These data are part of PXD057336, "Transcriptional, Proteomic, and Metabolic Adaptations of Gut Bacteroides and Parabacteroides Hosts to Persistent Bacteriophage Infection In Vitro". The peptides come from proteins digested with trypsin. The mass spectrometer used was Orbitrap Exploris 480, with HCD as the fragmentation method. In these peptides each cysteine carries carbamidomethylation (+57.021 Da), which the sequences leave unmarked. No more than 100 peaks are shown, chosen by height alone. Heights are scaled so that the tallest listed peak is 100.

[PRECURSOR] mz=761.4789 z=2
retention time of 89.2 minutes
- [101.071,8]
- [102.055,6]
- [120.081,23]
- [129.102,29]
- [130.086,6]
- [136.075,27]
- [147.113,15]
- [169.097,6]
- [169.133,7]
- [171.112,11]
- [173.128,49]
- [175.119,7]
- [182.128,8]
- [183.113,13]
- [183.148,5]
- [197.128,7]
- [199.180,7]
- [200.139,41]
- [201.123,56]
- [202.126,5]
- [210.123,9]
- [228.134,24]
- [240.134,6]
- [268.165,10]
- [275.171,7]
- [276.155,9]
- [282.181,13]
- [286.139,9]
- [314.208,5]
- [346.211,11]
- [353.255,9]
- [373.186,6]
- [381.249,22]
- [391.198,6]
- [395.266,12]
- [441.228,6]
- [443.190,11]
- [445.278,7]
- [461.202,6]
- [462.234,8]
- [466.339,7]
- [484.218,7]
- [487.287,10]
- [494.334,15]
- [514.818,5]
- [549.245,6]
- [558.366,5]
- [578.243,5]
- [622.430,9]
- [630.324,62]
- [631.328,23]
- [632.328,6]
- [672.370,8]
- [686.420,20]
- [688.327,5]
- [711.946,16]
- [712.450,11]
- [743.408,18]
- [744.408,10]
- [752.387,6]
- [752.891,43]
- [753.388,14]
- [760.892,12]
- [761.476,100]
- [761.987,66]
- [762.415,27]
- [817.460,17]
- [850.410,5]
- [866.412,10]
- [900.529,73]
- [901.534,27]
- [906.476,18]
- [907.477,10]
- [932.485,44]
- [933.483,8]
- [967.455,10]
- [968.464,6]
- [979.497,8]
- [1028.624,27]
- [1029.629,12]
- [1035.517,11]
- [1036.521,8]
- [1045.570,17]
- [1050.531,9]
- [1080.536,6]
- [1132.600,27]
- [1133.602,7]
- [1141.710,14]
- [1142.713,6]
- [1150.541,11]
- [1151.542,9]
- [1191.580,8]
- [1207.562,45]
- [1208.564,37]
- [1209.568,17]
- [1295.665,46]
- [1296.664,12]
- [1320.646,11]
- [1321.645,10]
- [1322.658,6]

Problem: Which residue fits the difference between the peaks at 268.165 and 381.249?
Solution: Peak-to-peak difference 113.084; matches leucine or isoleucine (L/I), residue mass 113.084.

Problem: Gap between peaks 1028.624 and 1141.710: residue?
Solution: The two peaks differ by 113.086; this matches leucine or isoleucine (L/I), residue mass 113.084.

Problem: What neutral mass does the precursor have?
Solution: Multiplying (m/z − 1.00728) by 2 gives a neutral mass of 1520.943 Da.

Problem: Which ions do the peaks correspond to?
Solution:
- y1 +R, 175.119
- y8, 900.529
- y9 +K, 1028.624
- y9++, 514.818
- y10 +I, 1141.710
- y13++ +PAL, 711.946
- b2 +VP, 197.128
- b3 +A, 268.165
- b4 +L, 381.249
- b5 +I, 494.334
- b6 +K, 622.430
- a2, 169.133
- a4, 353.255
- a5, 466.339
- precursor++, 761.476
- imm(F), 120.081
- y13++ iso1, 712.450
- y8 iso1, 901.534
- y9 iso1, 1029.629
- y10 iso1, 1142.713

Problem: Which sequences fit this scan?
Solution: VPALIKPISIPAFR
Certainty: 99%
Probably mixed in: SLIGDEYLPAWEK, 2+, precursor 760.88. Ions: y1 147.113, b2 201.123, y2 276.155, b3 314.208, y3 462.234, y5 630.324, y6 743.408, y7 906.476, y8 1035.517, y9 1150.541, y10 1207.562, y11 1320.646